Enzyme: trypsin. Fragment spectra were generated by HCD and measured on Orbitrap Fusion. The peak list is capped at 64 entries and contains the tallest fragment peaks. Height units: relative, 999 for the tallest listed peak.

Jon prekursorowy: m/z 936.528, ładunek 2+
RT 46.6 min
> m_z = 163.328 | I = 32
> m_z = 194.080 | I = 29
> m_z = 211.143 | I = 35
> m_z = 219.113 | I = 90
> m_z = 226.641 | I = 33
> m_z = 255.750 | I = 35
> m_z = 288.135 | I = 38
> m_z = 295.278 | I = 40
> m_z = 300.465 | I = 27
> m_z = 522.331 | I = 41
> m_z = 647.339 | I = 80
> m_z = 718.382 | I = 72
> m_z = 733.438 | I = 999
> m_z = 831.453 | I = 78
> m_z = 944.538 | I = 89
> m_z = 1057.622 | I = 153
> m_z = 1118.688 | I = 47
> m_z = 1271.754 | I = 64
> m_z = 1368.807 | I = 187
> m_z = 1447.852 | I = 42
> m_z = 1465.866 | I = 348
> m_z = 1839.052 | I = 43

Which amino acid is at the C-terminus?
It is lysine (K).

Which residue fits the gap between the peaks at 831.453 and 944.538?
The difference is 113.085, which corresponds to leucine or isoleucine (L/I), residue mass 113.084.

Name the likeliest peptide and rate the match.
FASTPPTILLLAGLQ[+0.9840]GSGK, 90%

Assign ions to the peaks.
| m/z | ion |
|---|---|
| 219.113 | b(2) |
| 288.135 | b(3)-H2O |
| 522.331 | PPTIL internal |
| 647.339 | y(7) |
| 718.382 | y(8) |
| 733.438 | y(15)++ |
| 831.453 | y(9) |
| 944.538 | y(10) |
| 1057.622 | y(11) |
| 1271.754 | y(13) |
| 1368.807 | y(14) |
| 1447.852 | y(15)-H2O |
| 1465.866 | y(15) |